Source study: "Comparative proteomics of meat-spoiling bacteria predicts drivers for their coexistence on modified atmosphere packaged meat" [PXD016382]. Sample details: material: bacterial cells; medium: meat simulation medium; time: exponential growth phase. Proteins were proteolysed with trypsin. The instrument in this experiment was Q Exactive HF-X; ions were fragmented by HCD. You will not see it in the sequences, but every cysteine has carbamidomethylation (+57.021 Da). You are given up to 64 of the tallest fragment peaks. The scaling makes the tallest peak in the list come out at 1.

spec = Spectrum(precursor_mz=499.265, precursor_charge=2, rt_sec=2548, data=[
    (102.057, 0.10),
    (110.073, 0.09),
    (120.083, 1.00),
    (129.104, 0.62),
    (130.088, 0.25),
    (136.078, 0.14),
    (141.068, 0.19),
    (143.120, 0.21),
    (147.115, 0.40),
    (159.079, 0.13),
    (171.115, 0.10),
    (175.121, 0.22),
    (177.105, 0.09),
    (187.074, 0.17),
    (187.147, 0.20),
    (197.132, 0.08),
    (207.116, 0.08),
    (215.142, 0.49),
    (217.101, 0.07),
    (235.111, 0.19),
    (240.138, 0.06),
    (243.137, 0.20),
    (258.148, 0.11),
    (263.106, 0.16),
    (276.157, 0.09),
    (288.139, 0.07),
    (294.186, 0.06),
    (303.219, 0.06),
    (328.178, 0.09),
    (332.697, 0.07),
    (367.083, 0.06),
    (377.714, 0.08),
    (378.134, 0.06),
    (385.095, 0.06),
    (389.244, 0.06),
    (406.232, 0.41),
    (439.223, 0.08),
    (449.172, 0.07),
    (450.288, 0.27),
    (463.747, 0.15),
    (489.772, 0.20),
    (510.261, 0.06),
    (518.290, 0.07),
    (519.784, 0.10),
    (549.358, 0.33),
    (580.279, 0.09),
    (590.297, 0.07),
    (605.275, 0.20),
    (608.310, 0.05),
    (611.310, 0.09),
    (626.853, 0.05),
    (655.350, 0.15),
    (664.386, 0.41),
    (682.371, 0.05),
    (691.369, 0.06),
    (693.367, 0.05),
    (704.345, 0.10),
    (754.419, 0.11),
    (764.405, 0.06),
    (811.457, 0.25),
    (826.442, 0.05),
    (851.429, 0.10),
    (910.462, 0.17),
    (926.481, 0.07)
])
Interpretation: ADFDVFKR
Estimated confidence: 0.99
Formula: C46H68N12O13
Cleavages seen: 7 of 7
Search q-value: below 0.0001
Protein match: Cell division protein FtsZ (ftsZ, A0AAW8R9A9)
Protein's organism: Carnobacterium divergens
Stretches of unproven order: none
Marked peaks:
ion	m/z
imm. F	120.08
a2	159.08
y1	175.12
b2	187.07
y2	303.22
y5^2+	332.70
internal DFD	378.13
y6^2+	406.23
b4	449.17
y3	450.29
y7^2+	463.75
y4	549.36
y5	664.39
y6	811.46
y7	926.48
Looks chimeric with: IETLKGEITAYEK, charge 3, m/z 498.95; its peaks: y1 147.12, b2 243.14, y2 276.16, y3 439.22, y4 510.26, y5 611.31, y8 910.46